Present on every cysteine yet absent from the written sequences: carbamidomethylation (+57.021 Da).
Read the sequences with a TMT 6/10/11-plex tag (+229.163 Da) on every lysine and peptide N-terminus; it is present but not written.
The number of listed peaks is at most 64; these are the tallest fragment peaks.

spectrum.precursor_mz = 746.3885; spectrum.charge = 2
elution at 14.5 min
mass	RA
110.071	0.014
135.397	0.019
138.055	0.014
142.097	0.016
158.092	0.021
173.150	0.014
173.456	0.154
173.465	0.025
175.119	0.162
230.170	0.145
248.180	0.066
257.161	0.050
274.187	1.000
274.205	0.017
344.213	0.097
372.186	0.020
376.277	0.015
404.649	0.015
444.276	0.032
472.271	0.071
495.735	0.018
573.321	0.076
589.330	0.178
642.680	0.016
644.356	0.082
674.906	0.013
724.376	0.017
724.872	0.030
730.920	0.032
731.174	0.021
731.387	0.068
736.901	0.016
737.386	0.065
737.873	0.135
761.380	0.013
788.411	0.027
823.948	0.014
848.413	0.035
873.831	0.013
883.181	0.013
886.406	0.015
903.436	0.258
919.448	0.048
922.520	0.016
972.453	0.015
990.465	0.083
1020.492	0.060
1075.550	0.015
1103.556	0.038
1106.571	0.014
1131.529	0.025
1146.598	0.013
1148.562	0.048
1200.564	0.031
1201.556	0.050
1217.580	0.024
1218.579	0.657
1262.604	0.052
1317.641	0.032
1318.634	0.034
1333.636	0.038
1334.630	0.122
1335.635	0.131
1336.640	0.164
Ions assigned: 158.092 [y(1)-NH3], 175.119 [y(1)], 230.170 [intact tag], 257.161 [y(2)-NH3], 274.187 [y(2)], 344.213 [b(1)], 372.186 [y(3)-NH3], 444.276 [a(2)], 472.271 [b(2)], 573.321 [b(3)], 589.330 [y(5)], 644.356 [b(4)], 731.387 [b(5)], 737.873 [p-NH3^2+], 761.380 [y(7)], 788.411 [b(6)], 848.413 [y(8)], 886.406 [b(7)-NH3], 903.436 [b(7)], 919.448 [y(9)], 972.453 [b(8)-H2O], 990.465 [b(8)], 1020.492 [y(10)], 1075.550 [a(9)], 1103.556 [b(9)], 1131.529 [y(11)-NH3], 1148.562 [y(11)], 1200.564 [b(10)-H2O], 1201.556 [b(10)-NH3], 1218.579 [b(10)], 1317.641 [b(11)], 1318.634 [b(11) 13C]
Possible peptides: {"NQTASGDSLDVR": "very strong, 99%"}
Modifications: only the fixed ones | Chemical formula: C57[13C]4H103N18[15N]O24 | Calculated mass: 1490.7528 Da | Mass error: +6.5 ppm | Share of listed intensity explained: 75% | Backbone bonds with an ion: 11 of 11 | Organism: Homo sapiens | Order taken from the database: none

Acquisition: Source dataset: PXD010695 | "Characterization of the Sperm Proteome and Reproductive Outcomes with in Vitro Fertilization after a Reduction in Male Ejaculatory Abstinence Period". The sample material stems from Homo sapiens. Sample details: material: sperm from semen; clinical group: normal. Digestion was done with trypsin. Instrument: Orbitrap Fusion; fragmentation: HCD.